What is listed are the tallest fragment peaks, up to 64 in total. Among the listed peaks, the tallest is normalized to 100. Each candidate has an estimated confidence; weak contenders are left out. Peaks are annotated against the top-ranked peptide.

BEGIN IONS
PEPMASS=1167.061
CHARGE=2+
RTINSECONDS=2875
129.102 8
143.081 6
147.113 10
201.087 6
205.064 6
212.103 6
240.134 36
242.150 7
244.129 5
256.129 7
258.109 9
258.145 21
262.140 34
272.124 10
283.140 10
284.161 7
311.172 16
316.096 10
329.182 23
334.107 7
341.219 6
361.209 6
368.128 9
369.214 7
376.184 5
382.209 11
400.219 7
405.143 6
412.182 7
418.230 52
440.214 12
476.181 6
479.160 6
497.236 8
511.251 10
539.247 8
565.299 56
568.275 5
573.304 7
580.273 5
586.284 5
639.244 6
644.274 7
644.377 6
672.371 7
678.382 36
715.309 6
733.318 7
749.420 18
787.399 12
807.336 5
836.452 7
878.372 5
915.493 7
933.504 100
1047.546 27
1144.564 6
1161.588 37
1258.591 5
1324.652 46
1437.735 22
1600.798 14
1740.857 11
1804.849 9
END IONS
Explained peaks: y1+ +K = 147.113, y2+ +D = 262.140, y3+ +V = 361.209, y4+ +G = 418.230, y5+ +F = 565.299, y6+ +L = 678.382, y7+ +A = 749.420, y8+ +S = 836.452, y9+ +P = 933.504, y10+ +N = 1047.546, y11+ +N = 1161.588, y12+ +Y = 1324.652, y13+ +L = 1437.735, y14+ +Y = 1600.798, y16+ +GM[Oxidation] = 1804.849, b3+ +ASV = 258.145, b4+ +A = 329.182, b5+ +A = 400.219, b7+ +EG = 586.284, b8+ +M[Oxidation] = 733.318, y1-H2O+ = 129.102, y2-H2O+ = 244.129, y9-H2O+ = 915.493, y11-NH3+ = 1144.564, y16-CH4SO+ = 1740.857, b3-H2O+ = 240.134, b4-H2O+ = 311.172, b5-H2O+ = 382.209, b6-H2O+ = 511.251, b7-H2O+ = 568.275, b8-H2O+ = 715.309, b9-H2O+ = 878.372, AA internal = 143.081, AE internal = 201.087, GM[Oxidation] internal = 205.064, NP internal = 212.103, VAA internal = 242.150, PSA internal = 256.129, AEG internal = 258.109, AAE internal = 272.124, EGM[Oxidation]-H2O internal = 316.096, EGM[Oxidation] internal = 334.107, GM[Oxidation]Y internal = 368.128, PSAL internal = 369.214, AEGM[Oxidation] internal = 405.143, PSALFG internal = 573.304
Call: ASVAAEGM[Oxidation]YLYNNPSALFGVDK (confidence 0.99)
Modified residues: oxidation on M8
Chemical formula: C104H157N25O34S
Theoretical neutral mass: 2332.1045 Da
Intensity explained: 86%
Cleavages seen: 19 of 21
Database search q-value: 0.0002
Termini: one end was not made by the enzyme
Order not fixed by the main ion series: A1-V3

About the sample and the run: The sample originates from Prevotella intermedia ATCC 25611 = DSM 20706. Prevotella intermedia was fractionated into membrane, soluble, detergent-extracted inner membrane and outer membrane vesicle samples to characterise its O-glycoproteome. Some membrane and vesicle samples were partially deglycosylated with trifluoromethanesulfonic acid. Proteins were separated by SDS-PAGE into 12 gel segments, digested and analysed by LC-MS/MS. Conditions of this sample: strain: ATCC 25611. Protein cleavage by trypsin. Data acquired on Orbitrap Fusion Lumos.